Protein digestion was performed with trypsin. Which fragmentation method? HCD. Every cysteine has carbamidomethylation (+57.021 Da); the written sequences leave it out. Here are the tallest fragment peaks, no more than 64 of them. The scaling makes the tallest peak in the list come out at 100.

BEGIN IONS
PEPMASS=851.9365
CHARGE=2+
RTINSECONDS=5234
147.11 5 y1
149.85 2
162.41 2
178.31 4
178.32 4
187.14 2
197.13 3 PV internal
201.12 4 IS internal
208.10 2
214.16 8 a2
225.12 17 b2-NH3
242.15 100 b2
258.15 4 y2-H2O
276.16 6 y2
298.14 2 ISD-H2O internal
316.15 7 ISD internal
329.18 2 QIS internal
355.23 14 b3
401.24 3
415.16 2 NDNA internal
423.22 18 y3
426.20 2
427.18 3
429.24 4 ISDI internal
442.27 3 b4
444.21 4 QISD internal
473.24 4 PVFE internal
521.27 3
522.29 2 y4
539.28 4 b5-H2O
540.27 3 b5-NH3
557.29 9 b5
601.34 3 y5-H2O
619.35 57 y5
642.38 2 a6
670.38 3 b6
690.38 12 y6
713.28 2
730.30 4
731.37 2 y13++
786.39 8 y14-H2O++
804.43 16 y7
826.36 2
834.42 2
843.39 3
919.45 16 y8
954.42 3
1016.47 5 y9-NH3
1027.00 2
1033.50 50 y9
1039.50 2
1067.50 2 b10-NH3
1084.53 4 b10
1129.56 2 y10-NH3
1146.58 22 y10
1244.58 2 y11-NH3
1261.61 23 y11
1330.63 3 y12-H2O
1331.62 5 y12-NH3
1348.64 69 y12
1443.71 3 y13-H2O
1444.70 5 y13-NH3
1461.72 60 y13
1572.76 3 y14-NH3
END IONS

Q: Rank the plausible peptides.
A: IQISDINDNAPVFEK, 0.99

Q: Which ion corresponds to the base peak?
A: Identity of m/z 242.15: b2 - the first 2 residues (IQ), charge 1+.